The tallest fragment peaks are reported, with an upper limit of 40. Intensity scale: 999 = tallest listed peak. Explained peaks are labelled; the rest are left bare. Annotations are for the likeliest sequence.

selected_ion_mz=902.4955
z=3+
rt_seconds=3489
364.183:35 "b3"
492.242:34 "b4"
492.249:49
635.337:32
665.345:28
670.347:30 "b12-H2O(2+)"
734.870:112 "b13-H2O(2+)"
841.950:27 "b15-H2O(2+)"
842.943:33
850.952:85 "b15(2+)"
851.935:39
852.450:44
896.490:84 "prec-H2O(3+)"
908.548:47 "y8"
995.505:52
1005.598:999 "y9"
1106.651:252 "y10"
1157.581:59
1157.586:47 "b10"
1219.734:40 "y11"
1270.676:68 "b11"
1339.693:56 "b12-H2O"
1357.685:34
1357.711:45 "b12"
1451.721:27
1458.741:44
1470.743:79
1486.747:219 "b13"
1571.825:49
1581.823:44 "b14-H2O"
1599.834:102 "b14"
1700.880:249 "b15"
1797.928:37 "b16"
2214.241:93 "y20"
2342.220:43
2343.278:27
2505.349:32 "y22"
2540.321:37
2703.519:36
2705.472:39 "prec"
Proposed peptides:
1) SIYQPN(+0.98)KPIDISELTPGTYILTIK, favoured

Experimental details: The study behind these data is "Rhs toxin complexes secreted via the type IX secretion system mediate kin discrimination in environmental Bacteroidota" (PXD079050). The sample is from Chryseobacterium nematophagum. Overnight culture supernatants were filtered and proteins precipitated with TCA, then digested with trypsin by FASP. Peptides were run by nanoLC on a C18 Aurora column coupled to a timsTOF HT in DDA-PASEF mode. Recorded for this sample: material: culture supernatant (secreted proteins); genotype: wild type; time: overnight culture; extract: TCA precipitation. Proteolytic enzyme: trypsin. Mass spectrometer used: timsTOF HT.